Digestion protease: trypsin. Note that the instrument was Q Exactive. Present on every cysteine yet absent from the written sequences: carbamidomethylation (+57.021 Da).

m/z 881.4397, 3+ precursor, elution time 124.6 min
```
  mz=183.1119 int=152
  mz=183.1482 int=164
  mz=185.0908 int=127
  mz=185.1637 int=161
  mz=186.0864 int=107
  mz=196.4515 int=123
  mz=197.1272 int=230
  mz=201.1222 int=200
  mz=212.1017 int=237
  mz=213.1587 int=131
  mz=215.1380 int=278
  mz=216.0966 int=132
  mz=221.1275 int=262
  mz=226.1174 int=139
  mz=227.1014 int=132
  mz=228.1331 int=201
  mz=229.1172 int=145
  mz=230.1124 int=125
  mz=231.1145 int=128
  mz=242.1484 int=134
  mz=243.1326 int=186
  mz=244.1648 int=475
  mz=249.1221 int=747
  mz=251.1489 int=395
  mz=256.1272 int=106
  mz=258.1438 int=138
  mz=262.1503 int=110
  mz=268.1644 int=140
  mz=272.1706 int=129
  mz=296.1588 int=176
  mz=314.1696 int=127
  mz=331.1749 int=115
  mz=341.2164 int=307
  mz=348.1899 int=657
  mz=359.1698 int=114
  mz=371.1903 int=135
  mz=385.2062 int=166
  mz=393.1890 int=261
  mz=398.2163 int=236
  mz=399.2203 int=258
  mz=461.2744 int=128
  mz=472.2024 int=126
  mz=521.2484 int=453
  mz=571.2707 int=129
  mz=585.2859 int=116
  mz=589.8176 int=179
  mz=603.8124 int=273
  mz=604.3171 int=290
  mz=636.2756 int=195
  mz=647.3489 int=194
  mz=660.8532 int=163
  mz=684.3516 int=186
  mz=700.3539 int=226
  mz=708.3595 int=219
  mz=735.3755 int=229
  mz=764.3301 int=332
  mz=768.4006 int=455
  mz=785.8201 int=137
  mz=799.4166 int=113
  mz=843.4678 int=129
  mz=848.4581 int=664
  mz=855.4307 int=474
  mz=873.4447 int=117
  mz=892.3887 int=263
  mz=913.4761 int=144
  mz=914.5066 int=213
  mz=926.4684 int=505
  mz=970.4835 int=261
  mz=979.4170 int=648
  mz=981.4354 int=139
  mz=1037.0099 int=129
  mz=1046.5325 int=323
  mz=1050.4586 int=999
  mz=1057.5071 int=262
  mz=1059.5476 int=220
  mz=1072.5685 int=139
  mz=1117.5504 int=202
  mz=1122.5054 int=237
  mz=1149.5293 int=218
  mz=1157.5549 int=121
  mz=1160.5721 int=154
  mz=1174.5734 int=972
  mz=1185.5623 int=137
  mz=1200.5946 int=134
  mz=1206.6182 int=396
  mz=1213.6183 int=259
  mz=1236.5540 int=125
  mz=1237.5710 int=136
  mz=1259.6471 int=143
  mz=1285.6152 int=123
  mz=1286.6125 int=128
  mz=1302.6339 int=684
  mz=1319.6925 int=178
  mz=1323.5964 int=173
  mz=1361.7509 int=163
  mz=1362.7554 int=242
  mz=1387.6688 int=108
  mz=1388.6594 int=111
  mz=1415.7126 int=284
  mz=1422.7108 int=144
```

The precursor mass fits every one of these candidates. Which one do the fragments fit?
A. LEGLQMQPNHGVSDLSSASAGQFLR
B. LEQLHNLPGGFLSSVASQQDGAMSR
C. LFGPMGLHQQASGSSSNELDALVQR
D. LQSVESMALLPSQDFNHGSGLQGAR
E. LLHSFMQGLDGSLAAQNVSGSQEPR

B
The b and y ion matches total 3 for A, 20 for B, 0 for C, 3 for D and 4 for E.

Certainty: 0.99
Annotated peaks:
| m/z | ion |
|---|---|
| 1050.4586 | y10 |
| 848.4581 | b7 |
| 348.1899 | internal-FLS |
| 979.4170 | y9 |
| 521.2484 | y5 |
| 1206.6182 | b11 |
| 764.3301 | y7 |
| 604.3171 | b11++ isotope |
| 215.1380 | a2 |
| 603.8124 | b11++ |
| 892.3887 | y8 |
| 393.1890 | y3 |
| 212.1017 | internal-PGG |
| 735.3755 | b6 |
| 1059.5476 | b10 |
| 1149.5293 | y11 |
| 636.2756 | y6 |
| 243.1326 | b2 |
| 1319.6925 | b12 |
| 1323.5964 | y13 |
| 268.1644 | internal-LPG |
| 258.1438 | internal-SVA |
| 371.1903 | b3 |
| 1200.5946 | y23++ |
| 1236.5540 | y12 |
| 359.1698 | internal-PGGF |
| 262.1503 | y2 |